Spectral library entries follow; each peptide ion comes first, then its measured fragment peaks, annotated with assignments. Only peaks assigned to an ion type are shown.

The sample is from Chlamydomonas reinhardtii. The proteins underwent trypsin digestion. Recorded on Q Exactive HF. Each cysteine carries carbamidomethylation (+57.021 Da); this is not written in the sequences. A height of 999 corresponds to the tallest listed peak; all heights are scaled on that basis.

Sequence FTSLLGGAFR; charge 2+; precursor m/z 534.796
(120.081, 77) (Imm-F)
(173.130, 15) (int SL-CO)
(175.119, 67) (y1+)
(201.123, 29) (int SL)
(221.129, 63) (a2+)
(231.114, 51) (b2-H2O+)
(249.124, 22) (b2+)
(305.160, 35) (y2-NH3+)
(318.144, 84) (b3-H2O+)
(336.154, 42) (b3+)
(450.249, 70) (y4+)
(507.269, 684) (y5+)
(620.352, 505) (y6+)
(733.432, 196) (y7+)
(802.455, 194) (y8-H2O+)
(820.465, 999) (y8+)
(921.501, 178) (y9+)
Confidence in the match: 99%